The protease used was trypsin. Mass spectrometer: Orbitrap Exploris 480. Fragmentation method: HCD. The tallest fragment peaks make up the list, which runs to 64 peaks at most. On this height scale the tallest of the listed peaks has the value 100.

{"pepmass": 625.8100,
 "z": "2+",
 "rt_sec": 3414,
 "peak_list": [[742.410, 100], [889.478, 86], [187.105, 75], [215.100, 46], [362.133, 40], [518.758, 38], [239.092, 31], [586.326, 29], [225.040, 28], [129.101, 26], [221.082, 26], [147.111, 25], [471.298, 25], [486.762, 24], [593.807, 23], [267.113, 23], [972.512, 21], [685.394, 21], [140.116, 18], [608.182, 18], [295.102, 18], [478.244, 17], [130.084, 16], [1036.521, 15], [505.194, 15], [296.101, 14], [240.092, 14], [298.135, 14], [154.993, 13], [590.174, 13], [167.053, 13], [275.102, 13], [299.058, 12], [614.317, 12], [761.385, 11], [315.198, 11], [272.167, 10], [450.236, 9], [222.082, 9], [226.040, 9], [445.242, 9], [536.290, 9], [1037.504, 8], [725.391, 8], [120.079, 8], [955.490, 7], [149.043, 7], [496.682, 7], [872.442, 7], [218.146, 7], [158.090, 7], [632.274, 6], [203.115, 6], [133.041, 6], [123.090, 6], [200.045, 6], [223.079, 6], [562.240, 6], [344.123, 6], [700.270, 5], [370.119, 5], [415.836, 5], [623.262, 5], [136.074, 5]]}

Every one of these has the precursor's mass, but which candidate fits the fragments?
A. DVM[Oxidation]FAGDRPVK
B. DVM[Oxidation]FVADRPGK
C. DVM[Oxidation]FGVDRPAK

C, DVM[Oxidation]FGVDRPAK.

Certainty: probable
Matched peaks:
| m/z | ion |
|---|---|
| 147.111 | y1 |
| 218.146 | y2 |
| 315.198 | y3 |
| 471.298 | y4 |
| 586.326 | y5 |
| 685.394 | y6 |
| 742.410 | y7 |
| 889.478 | y8 |
| 445.242 | y8(2+) |
| 1036.521 | y9 |
| 518.758 | y9(2+) |
| 215.100 | b2 |
| 362.133 | b3 |
| 129.101 | y1-H2O |
| 130.084 | y1-NH3 |
| 725.391 | y7-NH3 |
| 972.512 | y9-CH4SO |
| 486.762 | y9-CH4SO(2+) |
| 298.135 | b3-CH4SO |
| 344.123 | b3-H2O |
| 187.105 | a2 |
| 593.807 | precursor-CH4SO(2+) |
| 120.079 | imm(F) |